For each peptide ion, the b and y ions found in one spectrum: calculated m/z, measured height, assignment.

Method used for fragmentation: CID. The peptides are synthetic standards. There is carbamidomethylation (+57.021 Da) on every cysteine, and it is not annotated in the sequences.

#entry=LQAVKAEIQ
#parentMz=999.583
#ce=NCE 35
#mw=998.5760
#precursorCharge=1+
313.187: 5 b3
412.255: 9 b4
540.350: 5 b5
588.335: 12 y5
611.388: 17 b6
687.404: 7 y6
740.430: 34 b7
758.441: 7 y7
853.514: 100 b8

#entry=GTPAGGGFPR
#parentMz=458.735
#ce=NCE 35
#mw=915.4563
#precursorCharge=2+
272.172: 2 y2
327.166: 3 b4
379.701: 100 y8^2+
384.188: 2 b5
419.240: 1 y3
533.283: 2 y5
590.305: 5 y6
758.394: 4 y8

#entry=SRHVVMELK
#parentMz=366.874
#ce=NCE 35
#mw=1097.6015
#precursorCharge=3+
147.113: 8 y1
191.103: 4 b3^2+
240.638: 11 b4^2+
244.140: 4 b2
260.197: 48 y2
260.644: 12 y4^2+
290.172: 25 b5^2+
310.178: 6 y5^2+
355.692: 21 b6^2+
359.712: 6 y6^2+
381.199: 30 b3
389.239: 3 y3
420.213: 100 b7^2+
428.241: 4 y7^2+
476.755: 14 b8^2+
480.268: 22 b4
506.292: 2 y8^2+
520.280: 40 y4
579.336: 10 b5
619.348: 21 y5
710.377: 1 b6
718.417: 1 y6
839.419: 3 b7

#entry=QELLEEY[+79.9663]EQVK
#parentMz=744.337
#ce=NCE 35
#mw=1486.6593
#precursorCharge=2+
246.181: 5 y2
258.108: 17 b2
371.193: 22 b3
374.240: 11 y3
438.181: 4 y6^2+
484.277: 19 b4
502.702: 30 y7^2+
503.282: 31 y4
559.244: 40 y8^2+
613.319: 26 b5
615.786: 91 y9^2+
680.308: 100 y10^2+
746.312: 1 y5
875.355: 91 y6
985.391: 9 b7
1004.397: 44 y7
1114.434: 8 b8
1117.481: 37 y8
1230.565: 23 y9
1242.493: 37 b9
1341.561: 17 b10
1359.608: 6 y10

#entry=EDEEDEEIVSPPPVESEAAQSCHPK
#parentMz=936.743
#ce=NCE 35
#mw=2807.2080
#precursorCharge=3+
374.119: 2 b3
514.235: 1 y9^2+
618.189: 2 b5
720.333: 2 y13^2+
747.232: 3 b6
756.346: 2 y6
768.859: 3 y14^2+
817.386: 100 y15^2+
827.383: 1 y7
860.902: 92 y16^2+
876.274: 7 b7
898.420: 1 y8
910.436: 62 y17^2+
966.978: 24 y18^2+
989.358: 15 b8
1031.499: 10 y19^2+
1088.427: 19 b9
1096.020: 2 y20^2+
1153.534: 4 y21^2+
1175.459: 16 b10

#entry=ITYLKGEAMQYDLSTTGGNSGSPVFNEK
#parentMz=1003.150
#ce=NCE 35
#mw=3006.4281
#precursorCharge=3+
378.202: 2 b3
390.198: 13 y3
491.286: 3 b4
537.267: 39 y4
568.294: 2 b10^2+
596.783: 2 y12^2+
619.381: 4 b5
636.335: 2 y5
647.307: 6 y13^2+
649.826: 1 b11^2+
676.403: 2 b6
697.831: 5 y14^2+
707.340: 19 b12^2+
733.388: 100 y6
741.347: 12 y15^2+
763.882: 14 b13^2+
797.889: 2 y16^2+
805.445: 10 b7
807.398: 11 b14^2+
820.420: 22 y7
855.402: 5 y17^2+
857.921: 7 b15^2+
876.483: 11 b8
877.441: 45 y8
908.445: 14 b16^2+
936.934: 31 y18^2+
964.473: 37 y9
965.467: 33 b18^2+
1007.523: 5 b9
1022.488: 10 b19^2+
1066.484: 34 y20^2+
1078.516: 20 y10
1094.515: 9 b21^2+
1135.538: 41 y11
1138.031: 30 b22^2+
1186.557: 5 b23^2+
1192.559: 58 y12
1195.034: 7 y23^2+
1236.092: 56 b24^2+
1259.082: 6 y24^2+
1293.607: 22 y13
1298.645: 7 b11
1309.626: 27 b25^2+
1315.624: 2 y25^2+
1366.647: 16 b26^2+
1394.655: 12 y14
1397.155: 5 y26^2+
1413.672: 11 b12
1431.169: 6 b27^2+
1447.679: 2 y27^2+
1481.687: 9 y15
1526.756: 14 b13
1594.771: 2 y16
1613.788: 7 b14
1709.798: 1 y17
1714.836: 3 b15
1815.883: 3 b16
1872.905: 2 b17

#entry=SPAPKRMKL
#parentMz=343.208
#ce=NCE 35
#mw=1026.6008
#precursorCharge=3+
185.092: 10 b2
256.129: 2 b3
386.747: 38 y6^2+
422.265: 100 y7^2+
448.760: 11 b8^2+
470.792: 51 y8^2+

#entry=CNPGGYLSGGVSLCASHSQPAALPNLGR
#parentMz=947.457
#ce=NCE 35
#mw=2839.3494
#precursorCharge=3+
556.320: 5 y5
649.240: 4 b6
669.404: 4 y6
674.360: 3 y13^2+
709.879: 3 y14^2+
740.441: 3 y7
762.324: 4 b7
789.894: 7 y15^2+
811.478: 1 y8
846.436: 5 y16^2+
849.356: 4 b8
859.375: 1 b17^2+
889.952: 12 y17^2+
902.891: 3 b18^2+
906.377: 3 b9
908.531: 13 y9
966.920: 4 b19^2+
967.997: 5 y19^2+
996.508: 24 y20^2+
1036.590: 1 y10
1040.024: 39 y21^2+
1062.467: 4 b11
1086.484: 4 b22^2+
1096.566: 31 y22^2+
1123.622: 4 y11
1143.026: 3 b23^2+
1149.499: 4 b12
1178.097: 11 y23^2+
1206.608: 9 y24^2+
1235.119: 8 y25^2+
1283.645: 100 y26^2+
1347.713: 3 y13

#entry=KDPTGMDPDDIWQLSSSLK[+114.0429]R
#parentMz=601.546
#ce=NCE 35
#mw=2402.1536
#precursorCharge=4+
244.129: 2 b2
315.649: 3 b6^2+
352.706: 1 y5^2+
373.163: 10 b7^2+
396.222: 2 y6^2+
406.891: 2 y9^3+
417.257: 2 y2
421.689: 1 b8^2+
442.230: 5 b4
444.586: 1 y10^3+
452.764: 1 y7^2+
479.203: 3 b9^2+
482.928: 2 y11^3+
499.251: 10 b5
516.793: 6 y8^2+
521.271: 1 y12^3+
530.341: 2 y3
536.716: 5 b10^2+
553.621: 100 y13^3+
591.964: 10 y14^3+
593.258: 17 b11^2+
609.833: 8 y9^2+
617.373: 3 y4
630.292: 10 b6
635.644: 2 y15^3+
654.651: 2 y16^3+
666.375: 4 y10^2+
686.298: 2 b12^2+
688.334: 4 y17^3+
704.405: 4 y5
720.685: 5 y18^3+
723.889: 4 y11^2+
743.688: 2 b19^3+
745.319: 24 b7
750.327: 2 b13^2+
759.027: 7 y19^3+
781.402: 6 y12^2+
791.437: 4 y6
806.869: 1 b14^2+
829.928: 34 y13^2+
842.371: 3 b8
850.385: 1 b15^2+
887.442: 8 y14^2+
904.521: 2 y7
957.398: 1 b9

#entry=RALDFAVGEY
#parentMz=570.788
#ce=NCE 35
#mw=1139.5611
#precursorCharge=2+
182.081: 18 y1
228.146: 1 b2
311.124: 3 y2
337.685: 1 b6^2+
341.230: 2 b3
368.145: 31 y3
387.219: 13 b7^2+
415.730: 9 b8^2+
456.257: 8 b4
467.214: 21 y4
480.251: 72 b9^2+
538.251: 7 y5
603.325: 8 b5
674.362: 36 b6
685.319: 6 y6
773.430: 100 b7
800.346: 2 y7
830.452: 16 b8
913.430: 1 y8
959.495: 73 b9

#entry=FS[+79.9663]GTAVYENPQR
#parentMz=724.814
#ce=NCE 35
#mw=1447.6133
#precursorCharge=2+
315.074: 2 b2
372.096: 2 b3
400.230: 32 y3
403.693: 1 y6^2+
453.227: 2 y7^2+
473.143: 3 b4
514.273: 30 y4
539.270: 4 y9^2+
544.180: 4 b5
567.781: 3 y10^2+
643.249: 32 b6
651.280: 3 y11^2+
806.312: 100 b7
905.448: 16 y7
935.355: 5 b8
976.485: 8 y8
1049.398: 5 b9
1077.532: 1 y9
1134.554: 3 y10
1274.509: 2 b11

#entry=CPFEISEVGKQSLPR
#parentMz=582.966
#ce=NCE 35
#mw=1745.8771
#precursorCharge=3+
175.119: 2 y1
258.091: 6 b2
272.172: 9 y2
300.677: 3 y5^2+
364.724: 6 y6^2+
385.256: 6 y3
393.235: 14 y7^2+
405.159: 9 b3
442.769: 27 y8^2+
472.288: 20 y4
507.291: 8 y9^2+
534.202: 9 b4
550.807: 42 y10^2+
574.276: 33 b10^2+
600.346: 27 y5
607.349: 74 y11^2+
638.306: 5 b11^2+
647.286: 6 b5
671.870: 42 y12^2+
681.822: 2 b12^2+
728.441: 8 y6
734.318: 3 b6
738.364: 5 b13^2+
745.404: 100 y13^2+
785.463: 12 y7
786.890: 6 b14^2+
793.930: 14 y14^2+
863.360: 8 b7
884.531: 2 y8
962.429: 5 b8
1019.450: 6 b9

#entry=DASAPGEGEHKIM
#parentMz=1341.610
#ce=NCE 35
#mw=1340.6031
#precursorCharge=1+
528.296: 11 y4
714.360: 14 y6
814.321: 2 b9
843.403: 2 y7
900.424: 5 y8
951.380: 32 b10
997.477: 97 y9
1068.514: 16 y10
1079.475: 100 b11
1155.546: 17 y11
1192.559: 59 b12
1226.583: 75 y12

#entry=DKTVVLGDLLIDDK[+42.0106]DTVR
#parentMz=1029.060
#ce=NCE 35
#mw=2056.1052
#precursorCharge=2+
345.177: 2 b3
375.235: 7 y3
444.245: 5 b4
490.262: 5 y4
527.811: 1 b10^2+
543.314: 9 b5
584.353: 1 b11^2+
656.398: 19 b6
660.367: 25 y5
713.419: 5 b7
775.394: 33 y6
784.432: 3 b14^2+
807.441: 2 y14^2+
828.446: 18 b8
856.975: 1 y15^2+
890.421: 52 y7
892.470: 4 b16^2+
907.499: 2 y16^2+
941.530: 16 b9
942.004: 7 b17^2+
971.546: 39 y17^2+
1003.505: 60 y8
1054.614: 18 b10
1116.589: 46 y9
1167.698: 29 b11
1229.674: 39 y10
1282.725: 24 b12
1344.701: 27 y11
1397.752: 16 b13
1401.722: 100 y12
1514.806: 64 y13
1567.858: 5 b14
1613.875: 23 y14
1682.885: 7 b15
1712.943: 5 y15
1783.932: 1 b16
1813.991: 5 y16
1883.001: 6 b17